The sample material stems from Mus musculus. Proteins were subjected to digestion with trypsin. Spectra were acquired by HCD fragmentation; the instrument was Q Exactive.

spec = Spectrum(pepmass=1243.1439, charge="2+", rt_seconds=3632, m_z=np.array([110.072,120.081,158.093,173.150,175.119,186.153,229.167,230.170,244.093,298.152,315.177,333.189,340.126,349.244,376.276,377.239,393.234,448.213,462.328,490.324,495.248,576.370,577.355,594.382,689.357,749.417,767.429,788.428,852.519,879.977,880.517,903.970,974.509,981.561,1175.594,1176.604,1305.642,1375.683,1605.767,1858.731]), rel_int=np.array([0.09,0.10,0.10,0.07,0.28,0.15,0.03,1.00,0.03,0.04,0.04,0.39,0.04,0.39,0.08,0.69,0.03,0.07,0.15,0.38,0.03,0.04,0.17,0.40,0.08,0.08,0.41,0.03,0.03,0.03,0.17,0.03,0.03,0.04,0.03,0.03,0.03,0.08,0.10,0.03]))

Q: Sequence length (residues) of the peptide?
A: It has 20 residues.

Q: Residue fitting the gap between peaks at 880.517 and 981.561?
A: Delta = 101.044; match: threonine (T) (residue mass 101.048).

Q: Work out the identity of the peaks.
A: 175.119 y1 +R | 333.189 y3 +AS | 448.213 y4 +D | 689.357 y6 +LQ | 788.428 y7 +V | 1175.594 y11 | 1375.683 y13 +AE | 1605.767 y15 +TE | 377.239 b1 +(tmt)-F | 490.324 b2 +L | 577.355 b3 +S | 767.429 b4 +W(kyn) | 880.517 b5 +I | 981.561 b6 +T | 158.093 y1-NH3 | 315.177 y3-H2O | 749.417 b4-H2O | 349.244 a1 | 462.328 a2 | 852.519 a5 | 244.093 internal QD | 120.081 imm. F | 230.170 whole tag | 1176.604 y11+i

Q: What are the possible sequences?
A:
  (tmt)-FLSW(kyn)ITEAETTANVLQDASR | 0.90